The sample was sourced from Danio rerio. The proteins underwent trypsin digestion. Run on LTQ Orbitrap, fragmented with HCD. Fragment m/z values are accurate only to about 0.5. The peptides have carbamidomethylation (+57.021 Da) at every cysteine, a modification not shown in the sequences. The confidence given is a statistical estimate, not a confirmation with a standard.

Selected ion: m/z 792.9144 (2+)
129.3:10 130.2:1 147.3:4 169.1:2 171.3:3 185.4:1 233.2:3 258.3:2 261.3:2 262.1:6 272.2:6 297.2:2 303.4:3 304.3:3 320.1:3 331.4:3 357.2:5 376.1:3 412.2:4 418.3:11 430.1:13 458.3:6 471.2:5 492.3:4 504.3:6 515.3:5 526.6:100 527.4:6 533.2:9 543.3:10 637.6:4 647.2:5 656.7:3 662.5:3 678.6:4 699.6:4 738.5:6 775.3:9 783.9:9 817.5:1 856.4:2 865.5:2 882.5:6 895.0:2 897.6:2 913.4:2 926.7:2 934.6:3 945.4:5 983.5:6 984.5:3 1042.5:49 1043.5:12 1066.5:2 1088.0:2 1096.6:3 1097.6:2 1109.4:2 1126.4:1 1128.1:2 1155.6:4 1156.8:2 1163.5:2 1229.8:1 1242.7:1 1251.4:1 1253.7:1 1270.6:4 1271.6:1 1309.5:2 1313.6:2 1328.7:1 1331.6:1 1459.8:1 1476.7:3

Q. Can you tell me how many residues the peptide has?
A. Residue count: 15.

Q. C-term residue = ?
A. Arginine, i.e. R.

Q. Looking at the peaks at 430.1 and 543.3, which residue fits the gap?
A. It works out to 113.2, which fits leucine or isoleucine (L/I) (residue mass 113.1).

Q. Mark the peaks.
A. 272.2 y2; 775.3 y7; 945.4 y9; 1042.5 y10; 1155.6 y11; 1270.6 y12; 430.1 b4; 543.3 b5; 1313.6 b13; 169.1 b2-H2O; 412.2 b4-H2O; 1096.6 b11-NH3; 515.3 a5; 783.9 parent-H2O++; 1043.5 y10 13C; 1097.6 b11-NH3 13C; 1156.8 y11 13C; 1271.6 y12 13C

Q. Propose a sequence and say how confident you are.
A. {"GEKDIPGLTDSTVPR": "99%"}

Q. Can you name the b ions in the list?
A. b4, b5 and b13.